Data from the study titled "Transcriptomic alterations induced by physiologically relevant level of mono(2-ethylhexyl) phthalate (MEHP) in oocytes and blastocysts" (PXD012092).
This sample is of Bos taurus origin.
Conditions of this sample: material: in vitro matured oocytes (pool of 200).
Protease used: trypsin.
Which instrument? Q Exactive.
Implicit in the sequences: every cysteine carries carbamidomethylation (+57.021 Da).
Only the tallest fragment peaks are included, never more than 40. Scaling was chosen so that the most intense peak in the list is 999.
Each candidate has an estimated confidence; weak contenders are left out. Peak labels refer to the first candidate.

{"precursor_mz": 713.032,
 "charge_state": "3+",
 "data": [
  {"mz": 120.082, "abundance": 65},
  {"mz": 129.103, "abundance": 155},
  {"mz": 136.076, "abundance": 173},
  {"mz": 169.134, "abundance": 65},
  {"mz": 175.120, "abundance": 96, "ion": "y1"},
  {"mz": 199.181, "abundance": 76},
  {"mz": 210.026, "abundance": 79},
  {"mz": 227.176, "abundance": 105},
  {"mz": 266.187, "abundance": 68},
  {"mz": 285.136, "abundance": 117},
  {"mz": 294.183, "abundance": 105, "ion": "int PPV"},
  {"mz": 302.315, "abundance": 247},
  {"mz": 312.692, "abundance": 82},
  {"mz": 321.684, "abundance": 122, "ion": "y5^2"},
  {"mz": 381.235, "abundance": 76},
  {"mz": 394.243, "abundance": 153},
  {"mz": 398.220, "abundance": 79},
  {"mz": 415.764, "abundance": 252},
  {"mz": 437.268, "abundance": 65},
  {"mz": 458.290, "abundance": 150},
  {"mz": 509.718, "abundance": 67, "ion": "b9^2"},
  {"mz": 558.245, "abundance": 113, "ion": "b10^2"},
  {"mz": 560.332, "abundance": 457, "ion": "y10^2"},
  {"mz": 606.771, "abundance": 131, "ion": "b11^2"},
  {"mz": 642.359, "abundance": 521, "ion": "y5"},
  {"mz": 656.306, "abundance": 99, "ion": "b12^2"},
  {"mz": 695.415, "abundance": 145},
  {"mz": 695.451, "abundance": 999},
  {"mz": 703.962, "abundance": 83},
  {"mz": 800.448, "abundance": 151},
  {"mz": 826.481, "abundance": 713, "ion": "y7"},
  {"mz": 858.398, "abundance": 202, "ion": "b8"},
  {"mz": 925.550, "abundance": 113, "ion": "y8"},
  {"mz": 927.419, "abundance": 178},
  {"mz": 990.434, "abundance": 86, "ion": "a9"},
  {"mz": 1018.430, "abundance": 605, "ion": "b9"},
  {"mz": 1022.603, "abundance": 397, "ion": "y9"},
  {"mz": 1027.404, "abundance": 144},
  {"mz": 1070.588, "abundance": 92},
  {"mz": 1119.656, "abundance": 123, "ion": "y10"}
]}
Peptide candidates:
1. GSLERGEECPPVLAPQLER | good, 90%
Chemical formula: C90H149N27O31S
Intensity explained: 51%
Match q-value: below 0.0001
Taxon: Bos taurus
Neutral mass: 2136.074 Da
Residues the ladder does not order: G1-E8, L13-A14, P15-E18